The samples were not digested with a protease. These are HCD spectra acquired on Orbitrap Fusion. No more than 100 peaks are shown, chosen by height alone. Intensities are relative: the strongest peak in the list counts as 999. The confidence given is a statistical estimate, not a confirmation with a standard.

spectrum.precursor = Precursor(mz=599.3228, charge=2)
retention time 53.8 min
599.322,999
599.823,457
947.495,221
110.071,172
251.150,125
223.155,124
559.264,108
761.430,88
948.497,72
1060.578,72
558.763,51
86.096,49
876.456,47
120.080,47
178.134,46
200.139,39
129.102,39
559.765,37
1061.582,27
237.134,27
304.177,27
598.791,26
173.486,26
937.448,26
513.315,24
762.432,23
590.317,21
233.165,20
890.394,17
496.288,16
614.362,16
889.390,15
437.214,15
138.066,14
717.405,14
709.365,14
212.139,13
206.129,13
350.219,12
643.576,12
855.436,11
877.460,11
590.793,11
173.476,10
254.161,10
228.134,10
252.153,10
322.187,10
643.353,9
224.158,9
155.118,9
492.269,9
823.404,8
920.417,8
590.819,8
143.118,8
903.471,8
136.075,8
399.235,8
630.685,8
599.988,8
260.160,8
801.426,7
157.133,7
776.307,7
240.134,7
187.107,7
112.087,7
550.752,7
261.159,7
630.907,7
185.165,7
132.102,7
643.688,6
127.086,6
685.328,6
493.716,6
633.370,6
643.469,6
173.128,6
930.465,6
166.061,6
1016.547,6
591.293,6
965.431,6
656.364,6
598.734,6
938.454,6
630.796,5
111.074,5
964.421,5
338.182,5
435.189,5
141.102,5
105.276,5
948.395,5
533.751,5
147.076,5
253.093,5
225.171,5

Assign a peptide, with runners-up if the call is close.
HLADFTPRLQ
Match confidence: 99%
Also possible: nothing close

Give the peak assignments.
86.096	Imm-L/I
110.071	Imm-H
111.074	Imm-H 13C
112.087	Imm-R-NH3
120.080	Imm-F
147.076	y1
223.155	a2
224.158	a2 13C
251.150	b2
252.153	b2 13C
254.161	int. PR
260.160	y2
304.177	b3-H2O
322.187	b3
399.235	y3-NH3
435.189	int. ADFT
437.214	b4
496.288	y4-NH3
513.315	y4
590.317	precursor-H2O++
590.819	precursor-H2O++ 13C
599.322	precursor++
599.823	precursor++ 13C
614.362	y5
685.328	b6
761.430	y6
762.432	y6 13C
876.456	y7
877.460	y7 13C
930.465	y8-NH3
947.495	y8
948.497	y8 13C
1060.578	y9
1061.582	y9 13C

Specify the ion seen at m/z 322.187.
m/z: 322.187 | Ion: b3 | Description: the first 3 residues (HLA), charge 1+

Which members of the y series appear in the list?
y1, y2, y4, y5, y6, y7, y8 and y9.

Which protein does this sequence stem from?
DnaJ homolog subfamily C member 13 (DNAJC13, O75165), residues 1218 to 1227.

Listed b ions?
b2, b3, b4 and b6.